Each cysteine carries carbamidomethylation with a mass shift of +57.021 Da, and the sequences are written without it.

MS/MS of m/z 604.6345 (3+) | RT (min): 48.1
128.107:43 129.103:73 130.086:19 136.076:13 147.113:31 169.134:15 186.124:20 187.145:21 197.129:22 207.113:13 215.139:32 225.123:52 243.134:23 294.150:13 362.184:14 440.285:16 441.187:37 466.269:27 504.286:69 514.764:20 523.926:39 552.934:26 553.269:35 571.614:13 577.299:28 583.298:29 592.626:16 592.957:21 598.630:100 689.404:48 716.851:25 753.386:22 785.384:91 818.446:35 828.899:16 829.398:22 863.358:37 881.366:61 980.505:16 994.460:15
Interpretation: [+42.0106]-LSHEEQDLEGKPLM[+15.9949]K
Confidence: 80%
Precursor neutral mass: 1810.882 Da
Labelled peaks:
a1 128.107
y1-H2O 129.103
y1-NH3 130.086
y1 147.113
GK internal 186.124
a2 215.139
b2-H2O 225.123
b2 243.134
y2 294.150
b3-H2O 362.184
y4-CH4SO 440.285
b7++ 441.187
y8++ 466.269
y4 504.286
y13+++ 523.926
y14+++ 552.934
y14+++ isotope 553.269
prec-CH4SO+++ 583.298
prec-H2O+++ 598.630
y6 689.404
y12++ 716.851
y13-CH4SO++ 753.386
y13++ 785.384
y7 818.446
y14++ 828.899
y14++ isotope 829.398
b7-H2O 863.358
b7 881.366

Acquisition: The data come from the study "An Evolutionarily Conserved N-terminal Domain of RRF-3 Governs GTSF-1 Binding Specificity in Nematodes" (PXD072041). Species in the dataset: Caenorhabditis briggsae and Pristionchus pacificus. Experimental condition: material: whole animals (gravid adults); genotype: wild type; treatment: IgG control (rabbit IgG); time: adult; extract: immunoprecipitation. Enzyme: trypsin. Tandem mass spectra were obtained on Q Exactive Plus by means of HCD fragmentation.